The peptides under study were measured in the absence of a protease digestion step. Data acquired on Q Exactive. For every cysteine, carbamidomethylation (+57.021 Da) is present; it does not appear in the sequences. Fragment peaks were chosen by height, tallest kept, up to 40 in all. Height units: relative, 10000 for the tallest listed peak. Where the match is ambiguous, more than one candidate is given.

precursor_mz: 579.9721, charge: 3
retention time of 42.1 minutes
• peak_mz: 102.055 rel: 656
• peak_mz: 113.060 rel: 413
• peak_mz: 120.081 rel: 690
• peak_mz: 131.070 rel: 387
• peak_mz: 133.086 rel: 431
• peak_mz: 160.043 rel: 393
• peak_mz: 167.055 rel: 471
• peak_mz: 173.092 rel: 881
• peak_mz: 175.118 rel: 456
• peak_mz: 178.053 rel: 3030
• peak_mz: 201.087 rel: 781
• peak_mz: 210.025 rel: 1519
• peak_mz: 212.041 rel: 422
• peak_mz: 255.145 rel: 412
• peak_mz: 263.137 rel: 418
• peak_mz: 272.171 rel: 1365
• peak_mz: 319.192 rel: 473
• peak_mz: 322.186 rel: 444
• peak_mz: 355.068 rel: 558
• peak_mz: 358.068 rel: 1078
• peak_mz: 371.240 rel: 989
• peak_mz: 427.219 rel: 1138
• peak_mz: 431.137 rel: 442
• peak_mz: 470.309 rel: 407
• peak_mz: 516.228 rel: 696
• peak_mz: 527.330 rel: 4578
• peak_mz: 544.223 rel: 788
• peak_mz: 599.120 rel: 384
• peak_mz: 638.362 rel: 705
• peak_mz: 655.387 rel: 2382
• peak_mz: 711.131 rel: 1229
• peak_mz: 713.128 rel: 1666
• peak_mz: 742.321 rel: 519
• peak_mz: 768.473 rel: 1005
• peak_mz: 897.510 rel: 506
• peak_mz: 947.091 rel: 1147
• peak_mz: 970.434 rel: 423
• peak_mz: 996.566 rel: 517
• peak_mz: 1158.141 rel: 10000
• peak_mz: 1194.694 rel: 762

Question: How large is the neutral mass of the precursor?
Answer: 1736.894 Da, where the mass equals 3 times (m/z − 1.00728).

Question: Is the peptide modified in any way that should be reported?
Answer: No modification to report.

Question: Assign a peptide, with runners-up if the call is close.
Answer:
* AEDDLPTVELQGVVPR 0.99

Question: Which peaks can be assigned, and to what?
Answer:
175.118: y1
272.171: y2
371.240: y3
470.309: y4
527.330: y5
655.387: y6
768.473: y7
897.510: y8
996.566: y9
1194.694: y11
201.087: b2
431.137: b4
544.223: b5
742.321: b7
970.434: b9
255.145: y2-NH3
638.362: y6-NH3
173.092: a2
516.228: a5
427.219: internal DLPT
102.055: imm(E)

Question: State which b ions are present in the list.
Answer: b2, b4, b5, b7 and b9.

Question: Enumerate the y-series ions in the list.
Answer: y1, y2, y3, y4, y5, y6, y7, y8, y9 and y11.

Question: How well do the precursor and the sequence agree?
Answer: The error is 0.0 ppm, given a calculated m/z of 579.9721.